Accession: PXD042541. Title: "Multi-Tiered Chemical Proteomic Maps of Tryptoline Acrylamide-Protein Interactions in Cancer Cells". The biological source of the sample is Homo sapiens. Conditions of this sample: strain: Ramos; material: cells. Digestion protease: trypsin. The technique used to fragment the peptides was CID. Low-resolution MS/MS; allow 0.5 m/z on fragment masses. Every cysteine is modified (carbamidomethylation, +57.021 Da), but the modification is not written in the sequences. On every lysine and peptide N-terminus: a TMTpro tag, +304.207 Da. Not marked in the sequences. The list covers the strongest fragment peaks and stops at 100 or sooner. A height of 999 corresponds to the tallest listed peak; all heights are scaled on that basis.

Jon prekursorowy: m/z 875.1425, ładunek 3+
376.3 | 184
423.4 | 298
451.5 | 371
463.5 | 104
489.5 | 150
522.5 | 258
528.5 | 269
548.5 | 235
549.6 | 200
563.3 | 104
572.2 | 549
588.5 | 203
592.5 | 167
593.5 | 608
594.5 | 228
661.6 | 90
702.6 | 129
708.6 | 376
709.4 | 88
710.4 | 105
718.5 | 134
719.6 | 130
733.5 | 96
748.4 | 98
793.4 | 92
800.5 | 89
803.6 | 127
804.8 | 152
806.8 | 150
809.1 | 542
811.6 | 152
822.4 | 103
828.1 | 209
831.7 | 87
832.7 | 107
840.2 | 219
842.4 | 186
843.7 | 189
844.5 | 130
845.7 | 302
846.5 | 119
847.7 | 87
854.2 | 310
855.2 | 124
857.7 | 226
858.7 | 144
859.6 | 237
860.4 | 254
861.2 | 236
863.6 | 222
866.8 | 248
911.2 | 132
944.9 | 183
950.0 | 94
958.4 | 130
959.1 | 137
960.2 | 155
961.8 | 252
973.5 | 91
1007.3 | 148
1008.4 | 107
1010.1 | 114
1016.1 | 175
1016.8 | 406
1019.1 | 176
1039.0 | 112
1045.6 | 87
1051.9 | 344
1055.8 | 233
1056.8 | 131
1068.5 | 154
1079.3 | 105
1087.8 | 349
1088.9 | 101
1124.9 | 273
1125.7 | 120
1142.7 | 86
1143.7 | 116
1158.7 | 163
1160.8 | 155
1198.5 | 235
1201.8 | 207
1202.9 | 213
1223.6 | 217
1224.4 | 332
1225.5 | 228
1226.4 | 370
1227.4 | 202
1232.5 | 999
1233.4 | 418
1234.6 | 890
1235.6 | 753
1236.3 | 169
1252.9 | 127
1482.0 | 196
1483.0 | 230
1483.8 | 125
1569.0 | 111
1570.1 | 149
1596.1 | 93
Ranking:
1. ALVNTTGYQNDSPLHDAAK [99%]
Chemical formula: C102[13C]14H185N27[15N]4O37
Precursor error: +6.0 ppm
Share of listed intensity explained: 29%
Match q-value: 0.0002
Measured neutral mass: 2622.406 Da
Residues whose order the peaks leave open: T6-Q9, N10-D11, P13-L14
Fragment assignments:
y3	593.5
y8^2	572.2
y4	708.6
y1	451.5
b17^2	1051.9
y5	845.7
y5^2	423.4
y18^2 or b8	1124.9
y2	522.5
y15^2 or b7	961.8
y7	1055.8
y3+i	594.5
b3	588.5
b11	1482.0
b1	376.3
b16^2	1016.1
b2	489.5
b16-18^2	1007.3
y14^2	911.2
y7+i	1056.8
b4	702.6
b5	803.6
b9	1252.9
y5+i	846.5
b12	1569.0
y4+i	709.4
y8	1142.7